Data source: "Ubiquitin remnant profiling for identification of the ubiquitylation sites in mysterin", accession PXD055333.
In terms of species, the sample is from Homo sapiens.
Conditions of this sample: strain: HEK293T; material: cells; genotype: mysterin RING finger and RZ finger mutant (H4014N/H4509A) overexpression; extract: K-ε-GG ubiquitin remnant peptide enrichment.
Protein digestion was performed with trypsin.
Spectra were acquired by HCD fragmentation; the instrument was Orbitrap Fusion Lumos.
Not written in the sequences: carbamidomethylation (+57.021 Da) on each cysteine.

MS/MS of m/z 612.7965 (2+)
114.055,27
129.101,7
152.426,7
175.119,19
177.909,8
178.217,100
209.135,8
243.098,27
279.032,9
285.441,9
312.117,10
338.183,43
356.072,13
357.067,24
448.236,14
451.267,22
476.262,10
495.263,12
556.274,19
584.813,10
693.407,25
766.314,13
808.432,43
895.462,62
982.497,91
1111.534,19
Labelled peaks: y7 at 982.497; y6 at 895.462; y2 at 338.183; y5 at 808.432; b1 at 114.055; b2 at 243.098; y4 at 693.407; y3 at 451.267; y8 at 1111.534; y1 at 175.119; y8(2+) at 556.274; y6(2+) at 448.236; b3-H2O at 312.117
Sequence: [+42.0106]-AESSDK[+114.0429]LYR, 99%
Monoisotopic mass: 1223.5782 Da | Protein's organism: Homo sapiens | Neutral mass: 1223.578 Da